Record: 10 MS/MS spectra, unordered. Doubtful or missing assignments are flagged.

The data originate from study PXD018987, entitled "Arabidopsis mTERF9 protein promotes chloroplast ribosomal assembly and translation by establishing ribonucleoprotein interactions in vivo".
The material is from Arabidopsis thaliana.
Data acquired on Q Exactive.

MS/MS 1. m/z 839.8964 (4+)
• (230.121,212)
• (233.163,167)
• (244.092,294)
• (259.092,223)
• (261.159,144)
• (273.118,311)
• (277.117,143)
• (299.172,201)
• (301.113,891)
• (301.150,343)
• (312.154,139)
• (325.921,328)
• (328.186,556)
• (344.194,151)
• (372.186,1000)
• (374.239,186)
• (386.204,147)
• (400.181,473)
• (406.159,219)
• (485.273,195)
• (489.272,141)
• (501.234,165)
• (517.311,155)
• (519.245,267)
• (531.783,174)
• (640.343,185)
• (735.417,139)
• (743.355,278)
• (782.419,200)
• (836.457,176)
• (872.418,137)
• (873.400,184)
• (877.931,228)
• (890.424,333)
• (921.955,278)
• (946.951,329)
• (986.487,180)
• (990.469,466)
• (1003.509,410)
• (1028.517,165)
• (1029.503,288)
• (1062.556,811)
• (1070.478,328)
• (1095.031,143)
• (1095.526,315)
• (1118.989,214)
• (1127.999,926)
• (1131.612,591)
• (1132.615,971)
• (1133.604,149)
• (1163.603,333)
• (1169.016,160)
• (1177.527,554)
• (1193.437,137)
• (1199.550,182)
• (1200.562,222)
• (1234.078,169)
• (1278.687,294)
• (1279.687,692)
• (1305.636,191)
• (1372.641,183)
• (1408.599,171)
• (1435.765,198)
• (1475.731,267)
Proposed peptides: {"VSNALEEFLVDC[+57.0215]SGDDNAEKTPETAFQNKK": 0.99}
Peak identities: b(4) (372.186); y(20)++ (1127.999); int. DNA (301.113); y(9) (1062.556); int. LVD (328.186); y(21)++ (1177.527); y(18)++ (990.469); b(9) (1003.509); b(3) (301.150); b(8) (890.424); y(10) (1163.603); y(17)++ (946.951); y(19)++ (1070.478); int. SNA (273.118); b(7) (743.355); int. LEEF (519.245); int. EE (259.092); b(11)-NH3 (1200.562); int. EEF (406.159); y(20)-H2O++ (1118.989); int. NAL (299.172); b(5) (485.273); b(8)-NH3 (873.400); b(9)-NH3 (986.487); y(7) (836.457); y(9)++ (531.783); y(22)++ (1234.078); int. FL-CO (233.163); y(21)-NH3++ (1169.016); y(4) (517.311); a(4) (344.194); int. SNAL (386.204); int. FL (261.159); int. EF (277.117); int. EFLV (489.272); y(6) (735.417); b(8)-H2O (872.418)

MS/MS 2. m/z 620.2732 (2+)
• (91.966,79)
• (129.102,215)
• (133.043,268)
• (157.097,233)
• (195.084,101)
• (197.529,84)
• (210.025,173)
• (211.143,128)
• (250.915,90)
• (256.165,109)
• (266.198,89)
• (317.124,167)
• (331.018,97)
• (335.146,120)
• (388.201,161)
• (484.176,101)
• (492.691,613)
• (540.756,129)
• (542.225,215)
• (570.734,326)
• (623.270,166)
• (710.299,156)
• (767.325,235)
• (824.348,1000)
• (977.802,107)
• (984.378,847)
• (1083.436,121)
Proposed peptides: {"VGVC[+57.0215]GGSC[+57.0215]KRC[+57.0215]": 0.99}
Peak identities: y(7) (824.348); y(8) (984.378); y(8)++ (492.691); y(10)++ (570.734); Imm-C(cam) (133.043); y(6) (767.325); b(2) (157.097); y(9)++ (542.225); a(2) (129.102); int. GVC[+57.0215] (317.124); y(4) (623.270); y(5) (710.299); y(9) (1083.436); y(2) (335.146); b(3) (256.165); y(8)-NH3++ (484.176)

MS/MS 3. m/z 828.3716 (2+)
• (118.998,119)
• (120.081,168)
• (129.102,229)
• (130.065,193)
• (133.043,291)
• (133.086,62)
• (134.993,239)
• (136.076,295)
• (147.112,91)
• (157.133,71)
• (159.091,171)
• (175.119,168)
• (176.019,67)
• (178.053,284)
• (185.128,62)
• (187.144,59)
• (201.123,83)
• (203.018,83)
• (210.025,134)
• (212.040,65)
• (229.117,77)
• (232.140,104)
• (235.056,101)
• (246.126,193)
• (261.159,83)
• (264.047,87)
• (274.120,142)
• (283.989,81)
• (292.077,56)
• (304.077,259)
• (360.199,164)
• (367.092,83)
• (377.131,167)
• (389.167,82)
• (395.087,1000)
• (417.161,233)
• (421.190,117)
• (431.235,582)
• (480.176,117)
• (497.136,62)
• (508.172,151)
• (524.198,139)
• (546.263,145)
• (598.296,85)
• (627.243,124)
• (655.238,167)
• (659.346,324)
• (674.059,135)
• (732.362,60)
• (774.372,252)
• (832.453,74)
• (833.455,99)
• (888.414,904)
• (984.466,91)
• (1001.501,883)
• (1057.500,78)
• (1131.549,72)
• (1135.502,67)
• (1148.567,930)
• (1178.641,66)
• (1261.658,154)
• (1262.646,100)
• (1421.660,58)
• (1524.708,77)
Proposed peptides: {"MCC[+57.0215]LFINDLDAGAGR": 0.99}
Peak identities: b(3) (395.087); y(11) (1148.567); y(9) (888.414); y(10) (1001.501); y(5) (431.235); y(7) (659.346); Imm-C(cam) (133.043); y(8) (774.372); int. C[+57.0215]L-CO (246.126); y(1) (175.119); Imm-F (120.081); b(5) (655.238); int. CC[+57.0215]L (377.131); y(4) (360.199); y(12) (1261.658); b(4) (508.172); y(6) (546.263); int. C[+57.0215]L (274.120); int. CC[+57.0215]LF (524.198); a(5) (627.243); a(4) (480.176); int. C[+57.0215]LF (421.190); y(2) (232.140); b(2) (235.056); y(12) 13C (1262.646); y(10)-NH3 (984.466); int. CC[+57.0215] (264.047); int. DL-CO (201.123); a(3) (367.092); int. LF (261.159); int. DL (229.117); y(11)-NH3 (1131.549)

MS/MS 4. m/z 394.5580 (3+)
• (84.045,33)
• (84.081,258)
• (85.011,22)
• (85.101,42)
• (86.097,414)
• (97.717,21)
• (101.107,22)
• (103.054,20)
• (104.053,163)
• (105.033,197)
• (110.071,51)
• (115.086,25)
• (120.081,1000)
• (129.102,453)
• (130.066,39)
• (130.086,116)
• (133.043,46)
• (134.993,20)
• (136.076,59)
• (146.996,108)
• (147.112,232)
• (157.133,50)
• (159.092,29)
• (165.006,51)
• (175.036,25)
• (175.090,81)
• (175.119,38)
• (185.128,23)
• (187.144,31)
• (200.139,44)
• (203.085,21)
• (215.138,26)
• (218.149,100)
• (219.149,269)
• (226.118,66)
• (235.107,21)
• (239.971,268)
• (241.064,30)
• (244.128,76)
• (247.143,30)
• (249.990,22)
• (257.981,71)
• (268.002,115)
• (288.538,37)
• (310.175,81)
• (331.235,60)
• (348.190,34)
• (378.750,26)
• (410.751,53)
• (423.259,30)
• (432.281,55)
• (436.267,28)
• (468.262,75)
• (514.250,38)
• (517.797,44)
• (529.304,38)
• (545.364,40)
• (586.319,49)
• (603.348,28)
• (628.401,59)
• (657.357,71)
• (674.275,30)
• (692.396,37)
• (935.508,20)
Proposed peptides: {"FVDKM[+15.9949]ITLAK": 0.99}
Peak identities: Imm-F (120.081); y(1)-H2O (129.102); Imm-L/I (86.097); a(2) (219.149); Imm-K-NH3 (84.081); y(1) (147.112); Imm-M (104.053); y(1)-NH3 (130.086); y(2) (218.149); int. DK (244.128); y(8)++ (468.262); y(3) (331.235); y(6)-CH4SO (628.401); y(4) (432.281); y(7)++ (410.751); int. LA-CO (157.133); y(9)++ (517.797); y(2)-H2O (200.139); y(5) (545.364); y(6) (692.396); int. IT-CO (187.144); b(2) (247.143); y(8)-CH4SO++ (436.267); int. IT (215.138); y(7)-CH4SO++ (378.750); int. LA (185.128); Imm-K (101.107)

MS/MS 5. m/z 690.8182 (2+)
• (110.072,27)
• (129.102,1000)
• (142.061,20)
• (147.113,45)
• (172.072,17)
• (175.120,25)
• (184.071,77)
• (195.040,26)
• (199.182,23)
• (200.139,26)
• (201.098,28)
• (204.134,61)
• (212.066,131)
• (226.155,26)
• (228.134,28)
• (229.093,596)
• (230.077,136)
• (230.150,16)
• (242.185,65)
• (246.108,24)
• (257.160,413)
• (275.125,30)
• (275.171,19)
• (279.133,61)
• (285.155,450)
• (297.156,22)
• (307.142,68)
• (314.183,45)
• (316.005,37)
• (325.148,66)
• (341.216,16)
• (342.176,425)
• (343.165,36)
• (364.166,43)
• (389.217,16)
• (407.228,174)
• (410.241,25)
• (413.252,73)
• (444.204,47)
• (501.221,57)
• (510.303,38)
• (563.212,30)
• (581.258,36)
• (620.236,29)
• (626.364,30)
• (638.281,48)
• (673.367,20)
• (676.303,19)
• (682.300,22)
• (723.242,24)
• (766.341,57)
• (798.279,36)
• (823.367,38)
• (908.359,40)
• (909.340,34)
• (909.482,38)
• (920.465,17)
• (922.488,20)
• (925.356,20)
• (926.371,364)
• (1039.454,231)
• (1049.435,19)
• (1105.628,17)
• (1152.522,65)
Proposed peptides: {"NNLICGQHHC[+57.0215]GK": 0.99}
Peak identities: y(1)-H2O (129.102); b(2) (229.093); b(3) (342.176); y(8) (926.371); y(9) (1039.454); b(2)-NH3 (212.066); b(3)-NH3 (325.148); y(2) (204.134); y(4) (501.221); y(6) (766.341); y(5) (638.281); a(3) (314.183); y(1) (147.113); y(3) (364.166); y(7) (823.367); y(8)-NH3 (909.340); int. QHHC[+57.0215] (563.212); int. HH (275.125); int. NL (228.134); a(2) (201.098); Imm-H (110.072); int. NL-CO (200.139); parent-NH3++ (682.300); int. NLI (341.216)

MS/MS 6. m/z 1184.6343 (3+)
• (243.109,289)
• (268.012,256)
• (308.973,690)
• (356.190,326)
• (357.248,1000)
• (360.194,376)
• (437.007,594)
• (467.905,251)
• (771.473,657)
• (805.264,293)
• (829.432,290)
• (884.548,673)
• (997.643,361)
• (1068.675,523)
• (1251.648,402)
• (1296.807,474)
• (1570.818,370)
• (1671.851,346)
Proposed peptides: no reliable match

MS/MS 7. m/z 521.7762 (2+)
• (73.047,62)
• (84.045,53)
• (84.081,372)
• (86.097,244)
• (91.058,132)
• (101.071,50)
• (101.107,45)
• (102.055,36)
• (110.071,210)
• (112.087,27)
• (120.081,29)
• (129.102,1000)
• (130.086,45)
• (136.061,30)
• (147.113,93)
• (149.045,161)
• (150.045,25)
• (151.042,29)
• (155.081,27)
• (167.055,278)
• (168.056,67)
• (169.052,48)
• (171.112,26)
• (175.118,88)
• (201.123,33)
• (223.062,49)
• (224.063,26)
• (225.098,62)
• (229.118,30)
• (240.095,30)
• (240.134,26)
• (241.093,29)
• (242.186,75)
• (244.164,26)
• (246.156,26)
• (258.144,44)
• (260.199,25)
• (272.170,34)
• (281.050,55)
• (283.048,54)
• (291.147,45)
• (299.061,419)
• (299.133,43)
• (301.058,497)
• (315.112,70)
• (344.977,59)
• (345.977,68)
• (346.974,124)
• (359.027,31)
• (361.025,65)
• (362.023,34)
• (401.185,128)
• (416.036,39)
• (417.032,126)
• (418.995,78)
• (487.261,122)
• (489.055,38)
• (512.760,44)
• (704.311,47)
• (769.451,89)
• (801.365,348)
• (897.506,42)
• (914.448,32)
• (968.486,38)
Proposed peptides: {"KLPGC[+57.0215]PSAGR": 0.99}
Peak identities: Imm-K-NH3 (84.081); y(8) (801.365); Imm-L/I (86.097); y(8)++ (401.185); y(5) (487.261); y(1) (175.118); b(2) (242.186); y(7) (704.311); a(1) (101.107); y(9) (914.448); Imm-R-NH3 (112.087)

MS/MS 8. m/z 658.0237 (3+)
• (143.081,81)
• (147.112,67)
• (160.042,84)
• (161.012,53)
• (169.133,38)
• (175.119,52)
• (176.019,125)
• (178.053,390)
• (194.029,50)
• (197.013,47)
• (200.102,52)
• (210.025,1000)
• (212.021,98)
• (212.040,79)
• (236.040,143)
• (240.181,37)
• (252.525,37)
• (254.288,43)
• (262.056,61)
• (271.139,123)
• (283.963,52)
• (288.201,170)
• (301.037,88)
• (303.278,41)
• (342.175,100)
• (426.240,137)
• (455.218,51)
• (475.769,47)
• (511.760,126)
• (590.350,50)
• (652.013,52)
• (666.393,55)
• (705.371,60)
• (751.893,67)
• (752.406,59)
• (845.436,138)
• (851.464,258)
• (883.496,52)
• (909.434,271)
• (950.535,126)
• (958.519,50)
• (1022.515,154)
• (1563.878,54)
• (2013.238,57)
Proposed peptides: {"AAQAKPVQGVLGM[+15.9949]DSEKVK": 0.99}
Peak identities: y(8) (909.434); b(9) (851.464); y(9) (1022.515); y(8)-CH4SO (845.436); b(9)++ (426.240); b(10) (950.535); y(9)++ (511.760); b(3) (271.139); b(4) (342.175); b(2) (143.081); y(1) (147.112); y(14)++ (751.893); y(6) (705.371); y(14)++ 13C (752.406); b(7) (666.393); parent-H2O+++ (652.013); y(8)++ (455.218); y(5) (590.350); y(9)-CH4SO (958.519); b(10)++ (475.769)

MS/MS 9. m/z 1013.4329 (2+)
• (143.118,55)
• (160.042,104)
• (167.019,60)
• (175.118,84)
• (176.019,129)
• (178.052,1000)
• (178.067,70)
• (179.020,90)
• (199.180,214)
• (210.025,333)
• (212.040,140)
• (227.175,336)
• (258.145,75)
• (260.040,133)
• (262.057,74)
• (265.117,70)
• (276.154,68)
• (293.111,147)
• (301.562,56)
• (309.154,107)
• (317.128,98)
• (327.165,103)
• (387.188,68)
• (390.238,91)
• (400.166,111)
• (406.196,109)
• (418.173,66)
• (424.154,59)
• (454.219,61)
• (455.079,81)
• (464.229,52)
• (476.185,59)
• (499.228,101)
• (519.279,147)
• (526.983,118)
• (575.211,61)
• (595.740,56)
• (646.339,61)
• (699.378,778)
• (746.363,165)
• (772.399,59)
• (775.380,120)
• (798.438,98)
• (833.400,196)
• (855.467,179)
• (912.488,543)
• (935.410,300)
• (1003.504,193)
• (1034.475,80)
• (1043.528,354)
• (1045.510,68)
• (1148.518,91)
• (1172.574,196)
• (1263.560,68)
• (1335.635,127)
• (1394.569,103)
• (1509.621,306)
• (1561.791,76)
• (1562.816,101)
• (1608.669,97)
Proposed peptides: {"GVC[+57.0215]TVDMDNVC[+57.0215]EQLEEK": 0.99}
Peak identities: y(12) (1509.621); y(7) (935.410); y(6) (775.380); b(4)-H2O (400.166); y(11) (1394.569); b(5)-H2O (499.228); b(3) (317.128); y(13) (1608.669); y(9) (1148.518); y(8) (1034.475); y(2)-H2O (258.145); y(3)-H2O (387.188); y(10) (1263.560); y(2) (276.154); b(4) (418.173); y(5) (646.339)

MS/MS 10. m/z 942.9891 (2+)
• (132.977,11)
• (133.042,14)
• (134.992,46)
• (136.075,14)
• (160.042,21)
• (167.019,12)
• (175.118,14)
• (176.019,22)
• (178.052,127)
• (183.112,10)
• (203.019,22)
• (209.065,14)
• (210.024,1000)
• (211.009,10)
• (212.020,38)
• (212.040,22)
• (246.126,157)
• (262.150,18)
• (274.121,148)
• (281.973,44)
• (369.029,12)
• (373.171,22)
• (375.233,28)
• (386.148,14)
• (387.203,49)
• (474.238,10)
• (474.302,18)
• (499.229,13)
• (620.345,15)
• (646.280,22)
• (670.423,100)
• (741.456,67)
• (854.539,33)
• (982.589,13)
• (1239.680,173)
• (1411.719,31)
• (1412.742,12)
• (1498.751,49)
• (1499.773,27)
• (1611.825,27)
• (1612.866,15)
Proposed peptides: {"C[+57.0215]ILSGDPC[+57.0215]QLAPVVLSR": 0.99}
Peak identities: y(11) (1239.680); a(2) (246.126); b(2) (274.121); y(6) (670.423); y(7) (741.456); y(14) (1498.751); b(3) (387.203); y(8) (854.539); y(13) (1411.719); y(3) (375.233); y(15) (1611.825); y(14) 13C (1499.773); int. LSGD (373.171); b(6) (646.280); y(4) (474.302); y(2) (262.150); y(11)++ (620.345); a(1) (133.042); y(1) (175.118); int. PC[+57.0215]Q (386.148); int. PC[+57.0215]QL (499.229); y(9) (982.589); y(13) 13C (1412.742); b(4) (474.238)